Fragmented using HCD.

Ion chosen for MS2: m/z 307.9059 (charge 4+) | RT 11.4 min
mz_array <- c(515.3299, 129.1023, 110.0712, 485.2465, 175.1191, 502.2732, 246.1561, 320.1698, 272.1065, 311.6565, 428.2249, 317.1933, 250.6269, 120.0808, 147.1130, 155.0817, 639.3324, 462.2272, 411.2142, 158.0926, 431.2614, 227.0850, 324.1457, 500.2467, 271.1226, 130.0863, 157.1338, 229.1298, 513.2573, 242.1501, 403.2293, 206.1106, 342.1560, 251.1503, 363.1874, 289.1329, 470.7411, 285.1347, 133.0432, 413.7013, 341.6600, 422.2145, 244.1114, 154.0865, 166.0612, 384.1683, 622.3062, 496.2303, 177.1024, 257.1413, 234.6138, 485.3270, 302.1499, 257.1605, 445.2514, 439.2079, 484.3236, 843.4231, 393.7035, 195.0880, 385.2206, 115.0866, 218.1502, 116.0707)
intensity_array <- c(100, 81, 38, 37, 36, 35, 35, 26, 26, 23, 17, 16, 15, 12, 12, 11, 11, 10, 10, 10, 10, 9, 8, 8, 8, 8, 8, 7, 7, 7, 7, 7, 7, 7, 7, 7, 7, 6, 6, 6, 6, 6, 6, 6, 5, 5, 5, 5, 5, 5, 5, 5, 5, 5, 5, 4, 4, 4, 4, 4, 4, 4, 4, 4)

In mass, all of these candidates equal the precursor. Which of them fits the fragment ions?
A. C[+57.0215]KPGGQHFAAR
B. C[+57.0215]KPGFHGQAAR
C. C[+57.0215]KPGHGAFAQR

Candidate B, C[+57.0215]KPGFHGQAAR.

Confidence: 95%
Assigned peaks:
imm. H	110.07
imm. F	120.08
a1	133.04
int PG	155.08
y1-NH3	158.09
y1	175.12
int HG	195.09
y2-NH3	229.13
y2	246.16
int FH-CO	257.14
b2-H2O	271.12
b2-NH3	272.11
int FH	285.13
b2	289.13
int PGF	302.15
y6-NH3++	311.66
y3	317.19
y6++	320.17
int GFH	342.16
b7-NH3++	384.17
y7++	393.70
y8-NH3++	413.70
y8++	422.21
y4-NH3	428.22
int PGFH	439.21
y4	445.25
y9-NH3++	462.23
y9++	470.74
y5-NH3	485.25
int PGFHG	496.23
y5	502.27
y6-NH3	622.31
y6	639.33
y8	843.42